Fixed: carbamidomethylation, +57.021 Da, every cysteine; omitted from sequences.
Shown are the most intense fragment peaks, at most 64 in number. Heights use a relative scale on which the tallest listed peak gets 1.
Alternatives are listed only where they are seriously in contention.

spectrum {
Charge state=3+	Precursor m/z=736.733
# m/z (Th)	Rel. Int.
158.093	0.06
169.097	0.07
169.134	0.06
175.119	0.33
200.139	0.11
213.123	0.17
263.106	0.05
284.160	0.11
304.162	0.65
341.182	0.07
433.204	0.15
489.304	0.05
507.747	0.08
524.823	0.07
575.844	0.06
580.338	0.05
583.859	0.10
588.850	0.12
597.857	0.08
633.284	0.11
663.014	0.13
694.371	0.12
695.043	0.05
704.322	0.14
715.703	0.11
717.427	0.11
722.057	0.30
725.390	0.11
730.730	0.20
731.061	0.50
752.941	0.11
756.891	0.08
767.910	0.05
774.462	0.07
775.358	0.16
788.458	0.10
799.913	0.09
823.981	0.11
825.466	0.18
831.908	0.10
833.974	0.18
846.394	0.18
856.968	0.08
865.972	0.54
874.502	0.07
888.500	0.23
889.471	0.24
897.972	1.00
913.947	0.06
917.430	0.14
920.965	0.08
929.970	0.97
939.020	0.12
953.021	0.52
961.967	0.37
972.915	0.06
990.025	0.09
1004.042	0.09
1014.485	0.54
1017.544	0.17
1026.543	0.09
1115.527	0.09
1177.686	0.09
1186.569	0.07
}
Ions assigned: 158.09 y1-NH3, 169.10 internal PA, 175.12 y1, 200.14 internal AK, 213.12 b2, 284.16 b3, 304.16 y2, 341.18 b4, 433.20 y3, 507.75 y10^2+, 588.85 b12-H2O^2+, 597.86 b12^2+, 633.28 y5, 704.32 y6, 717.43 b15^2+, 730.73 parent-H2O^3+, 731.06 parent-NH3^3+, 752.94 b16^2+, 756.89 y15^2+, 775.36 y7, 788.46 b17^2+, 823.98 b18^2+, 846.39 y8, 888.50 b19^2+, 917.43 y9, 953.02 b20^2+, 990.03 y20-NH3^2+, 1014.49 y10, 1017.54 b21^2+, 1115.53 y11, 1177.69 b12-NH3, 1186.57 y12
Likeliest peptide: (ac)-AVAGAKRRAVATPAAAAAEEER
Reliability: confident, 99%
Alternatives: none close
Chemical formula: C92H158N32O31
Explained intensity: 50%
Protein match: Large neutral amino acids transporter small subunit 1 (Slc7a5, Q9Z127)
Location: 2-23
Taxon: Mus musculus

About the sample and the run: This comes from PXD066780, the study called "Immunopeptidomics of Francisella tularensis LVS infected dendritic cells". No protease was used to prepare these peptides. Data were collected on Q Exactive.